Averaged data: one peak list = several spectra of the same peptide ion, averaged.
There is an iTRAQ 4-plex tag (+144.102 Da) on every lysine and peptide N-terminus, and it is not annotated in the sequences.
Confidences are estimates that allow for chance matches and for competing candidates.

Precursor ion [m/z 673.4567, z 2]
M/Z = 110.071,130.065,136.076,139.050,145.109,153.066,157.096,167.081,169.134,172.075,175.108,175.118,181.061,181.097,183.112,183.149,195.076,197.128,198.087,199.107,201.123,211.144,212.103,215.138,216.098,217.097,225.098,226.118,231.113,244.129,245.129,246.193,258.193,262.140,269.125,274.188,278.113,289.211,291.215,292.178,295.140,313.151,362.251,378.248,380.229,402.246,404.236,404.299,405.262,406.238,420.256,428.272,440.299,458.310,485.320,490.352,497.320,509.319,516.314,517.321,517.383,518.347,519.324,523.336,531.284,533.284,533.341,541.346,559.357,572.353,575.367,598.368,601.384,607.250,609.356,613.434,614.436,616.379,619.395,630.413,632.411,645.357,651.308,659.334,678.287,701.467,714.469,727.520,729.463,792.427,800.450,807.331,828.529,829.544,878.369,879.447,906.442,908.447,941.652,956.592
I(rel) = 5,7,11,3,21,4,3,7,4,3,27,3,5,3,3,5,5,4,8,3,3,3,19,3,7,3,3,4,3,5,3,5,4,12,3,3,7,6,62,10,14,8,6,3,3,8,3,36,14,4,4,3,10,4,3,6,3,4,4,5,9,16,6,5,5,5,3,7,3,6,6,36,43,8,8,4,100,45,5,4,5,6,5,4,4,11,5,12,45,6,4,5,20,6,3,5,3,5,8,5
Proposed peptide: FIITLPLLK, probability 0.99
Theoretical neutral mass: 1344.8988 Da; Explained intensity: 38%; Residues whose order the peaks leave open: none
Fragment ions: 291.215 y1 | 404.299 y2 | 517.383 y3 | 614.436 y4 | 727.520 y5 | 941.652 y7 | 292.178 b1 | 405.262 b2 | 518.347 b3 | 619.395 b4 | 274.188 y1-17 | 601.384 b4-18 | 714.469 b5-18 | 490.352 a3 | 145.109 whole tag

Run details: The material is from Plasmodium falciparum. Fragmented using HCD.